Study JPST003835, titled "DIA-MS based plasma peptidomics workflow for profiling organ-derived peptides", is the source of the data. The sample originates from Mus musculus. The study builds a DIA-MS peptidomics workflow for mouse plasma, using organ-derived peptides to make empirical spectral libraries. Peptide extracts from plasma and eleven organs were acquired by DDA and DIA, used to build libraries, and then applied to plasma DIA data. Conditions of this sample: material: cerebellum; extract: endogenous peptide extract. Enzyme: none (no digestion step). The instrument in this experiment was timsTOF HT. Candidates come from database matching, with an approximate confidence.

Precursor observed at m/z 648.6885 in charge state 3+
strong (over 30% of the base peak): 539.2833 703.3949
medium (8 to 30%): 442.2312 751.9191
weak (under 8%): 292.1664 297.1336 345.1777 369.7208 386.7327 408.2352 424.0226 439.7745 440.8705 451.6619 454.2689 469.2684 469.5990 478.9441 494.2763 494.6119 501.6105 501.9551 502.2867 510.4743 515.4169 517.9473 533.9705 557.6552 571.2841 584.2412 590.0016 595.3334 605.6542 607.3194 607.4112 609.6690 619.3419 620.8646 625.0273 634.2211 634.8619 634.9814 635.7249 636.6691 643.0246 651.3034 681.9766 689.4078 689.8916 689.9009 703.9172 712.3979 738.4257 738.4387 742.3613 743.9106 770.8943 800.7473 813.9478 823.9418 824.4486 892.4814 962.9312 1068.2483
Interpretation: AARPVSRPAPPPAHPPPSAA
Probability correct: 90%
Mods: none | Formula: C87H138N28O23 | Calculated monoisotopic mass: 1943.0490 Da | Mass error: -2.7 ppm | Cleavages seen: 7 of 19 | Protein match: Coiled-coil-helix-coiled-coil-helix domain containing 10 (Chchd10, Q7TNL9) | Organism: Mus musculus | Residues the ladder does not order: A1-R7, P8-P10, P11-A13, P17-S18
Annotation: y4 at 345.1777, y5 at 442.2312, y6 at 539.2833, b7 at 738.4387, b7(2+) at 369.7208, b10(2+) at 502.2867, b13(2+) at 634.8619, b14(2+) at 703.3949, b15(2+) at 751.9191, b18(2+) at 892.4814, precursor-17(3+) at 643.0246, int. PPP at 292.1664